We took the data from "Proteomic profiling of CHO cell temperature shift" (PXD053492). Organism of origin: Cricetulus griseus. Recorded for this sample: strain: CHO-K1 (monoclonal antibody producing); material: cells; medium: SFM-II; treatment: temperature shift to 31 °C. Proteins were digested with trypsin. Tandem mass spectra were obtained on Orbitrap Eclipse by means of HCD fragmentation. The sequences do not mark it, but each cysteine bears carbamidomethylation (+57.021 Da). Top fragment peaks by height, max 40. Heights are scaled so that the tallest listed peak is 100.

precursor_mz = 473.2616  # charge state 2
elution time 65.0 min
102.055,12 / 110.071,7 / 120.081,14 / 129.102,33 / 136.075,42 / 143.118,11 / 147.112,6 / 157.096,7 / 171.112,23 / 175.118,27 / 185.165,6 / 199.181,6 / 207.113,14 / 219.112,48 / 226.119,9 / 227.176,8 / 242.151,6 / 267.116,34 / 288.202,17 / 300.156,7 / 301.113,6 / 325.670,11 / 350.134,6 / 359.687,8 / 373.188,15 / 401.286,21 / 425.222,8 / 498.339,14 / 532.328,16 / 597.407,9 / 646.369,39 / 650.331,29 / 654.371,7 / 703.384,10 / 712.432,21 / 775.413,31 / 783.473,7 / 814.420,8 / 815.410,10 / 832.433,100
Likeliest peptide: LGENMILR
Posterior probability: 0.99
Modifications: none | Chemical formula: C40H72N12O12S | Precursor error: -2.8 ppm | Share of listed intensity explained: 48% | Bonds covered: 7 of 7 | Protein: Elongation factor Ts, mitochondrial (Tsfm, G3HW62) | Protein positions: 192-199 | Species: Cricetulus griseus | Precursor neutral mass: 944.509 Da | Stretches of unproven order: none
What each peak is: {"imm. E": 102.055, "a2": 143.118, "b2": 171.112, "y1": 175.118, "int. IL-CO": 199.181, "int. IL": 227.176, "y2": 288.202, "b3": 300.156, "int. GEN": 301.113, "y3": 401.286, "y4": 532.328, "y5": 646.369, "y6": 775.413, "y7-H2O": 814.420, "y7-NH3": 815.410, "y7": 832.433}
Probable co-eluting peptide: YADVIIPR (2+, m/z 473.77): b3 350.134, y4 498.339, y5 597.407, y6 712.432, y7 783.473